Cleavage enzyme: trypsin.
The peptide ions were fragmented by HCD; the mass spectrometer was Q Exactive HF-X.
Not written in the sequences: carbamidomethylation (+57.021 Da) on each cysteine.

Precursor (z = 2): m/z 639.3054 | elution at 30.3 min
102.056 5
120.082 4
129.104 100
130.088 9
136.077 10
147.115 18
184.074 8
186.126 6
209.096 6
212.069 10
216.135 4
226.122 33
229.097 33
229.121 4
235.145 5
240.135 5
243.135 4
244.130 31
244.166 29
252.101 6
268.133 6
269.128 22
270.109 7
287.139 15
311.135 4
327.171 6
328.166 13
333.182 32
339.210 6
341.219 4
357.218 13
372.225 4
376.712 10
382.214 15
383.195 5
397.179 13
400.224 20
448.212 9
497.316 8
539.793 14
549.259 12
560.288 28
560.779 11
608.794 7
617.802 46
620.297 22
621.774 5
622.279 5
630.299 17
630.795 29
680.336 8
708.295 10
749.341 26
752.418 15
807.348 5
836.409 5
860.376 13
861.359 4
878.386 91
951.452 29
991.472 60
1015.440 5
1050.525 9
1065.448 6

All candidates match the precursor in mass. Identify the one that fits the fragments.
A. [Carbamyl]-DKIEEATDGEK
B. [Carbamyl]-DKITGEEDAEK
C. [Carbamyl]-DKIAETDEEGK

A, peptide [Carbamyl]-DKIEEATDGEK. b and y ions matched to peaks: 11 for A, 6 for B and 8 for C.

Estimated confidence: 0.85
Ion assignments: [(129.104, "y1-H2O"), (878.386, "y8"), (991.472, "y9"), (333.182, "y3"), (630.795, "prec-NH3²⁺"), (560.288, "y10²⁺"), (749.341, "y7"), (620.297, "y6"), (269.128, "b2-H2O"), (400.224, "b3"), (147.115, "y1"), (630.299, "prec-H2O²⁺"), (287.139, "b2"), (382.214, "b3-H2O"), (860.376, "y8-H2O"), (549.259, "y5"), (448.212, "y4"), (130.088, "y1-NH3"), (270.109, "b2-NH3"), (383.195, "b3-NH3"), (102.056, "immonium E"), (243.135, "int IE"), (372.225, "a3"), (861.359, "y8-NH3")]